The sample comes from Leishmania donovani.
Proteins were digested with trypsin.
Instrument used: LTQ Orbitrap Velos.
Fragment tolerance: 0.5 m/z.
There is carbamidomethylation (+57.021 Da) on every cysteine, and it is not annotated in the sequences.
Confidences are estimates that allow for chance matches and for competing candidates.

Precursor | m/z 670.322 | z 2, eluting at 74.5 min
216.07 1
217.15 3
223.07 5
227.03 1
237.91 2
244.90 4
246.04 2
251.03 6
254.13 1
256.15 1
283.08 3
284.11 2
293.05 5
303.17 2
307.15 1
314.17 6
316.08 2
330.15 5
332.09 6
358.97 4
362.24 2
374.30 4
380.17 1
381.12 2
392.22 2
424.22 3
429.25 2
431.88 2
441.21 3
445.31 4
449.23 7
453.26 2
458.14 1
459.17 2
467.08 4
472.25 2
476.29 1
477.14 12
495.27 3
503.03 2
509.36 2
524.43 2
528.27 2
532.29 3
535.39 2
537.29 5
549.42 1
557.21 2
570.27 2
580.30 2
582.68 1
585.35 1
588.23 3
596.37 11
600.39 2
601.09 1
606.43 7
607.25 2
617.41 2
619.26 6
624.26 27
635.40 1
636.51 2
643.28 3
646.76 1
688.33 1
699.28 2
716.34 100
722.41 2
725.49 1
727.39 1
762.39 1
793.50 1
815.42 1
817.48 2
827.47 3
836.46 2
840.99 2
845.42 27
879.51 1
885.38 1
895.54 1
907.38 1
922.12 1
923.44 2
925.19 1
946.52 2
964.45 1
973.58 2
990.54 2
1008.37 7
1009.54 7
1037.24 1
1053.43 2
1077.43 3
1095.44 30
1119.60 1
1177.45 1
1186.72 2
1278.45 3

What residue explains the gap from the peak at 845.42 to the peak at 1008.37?
Gap: 162.95 | Match: tyrosine (Y) | Residue mass: 163.06

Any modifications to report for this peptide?
No, none.

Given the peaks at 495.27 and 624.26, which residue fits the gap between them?
Observed 128.99, residue mass 129.04, matched to glutamate (E).

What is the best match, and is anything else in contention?
1. FPSYEPSSAAQR (confidence 0.99)

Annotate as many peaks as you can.
374.30 [y3+], 445.31 [y4+], 532.29 [y5+], 619.26 [y6+], 716.34 [y7+], 845.42 [y8+], 1008.37 [y9+], 1095.44 [y10+], 332.09 [b3+], 495.27 [b4+], 624.26 [b5+], 699.28 [y7-NH3+], 827.47 [y8-H2O+], 1077.43 [y10-H2O+], 314.17 [b3-H2O+], 477.14 [b4-H2O+], 217.15 [a2+], 596.37 [a5+]

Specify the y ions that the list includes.
y3, y4, y5, y6, y7, y8, y9 and y10.

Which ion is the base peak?
Assignment for m/z 716.34: y7+, i.e. the last 7 residues (PSSAAQR), charge 1+.

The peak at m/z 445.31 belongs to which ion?
m/z 445.31 is identified as y4+, representing the last 4 residues (AAQR), charge 1+.

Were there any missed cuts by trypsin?
Missed sites: 0.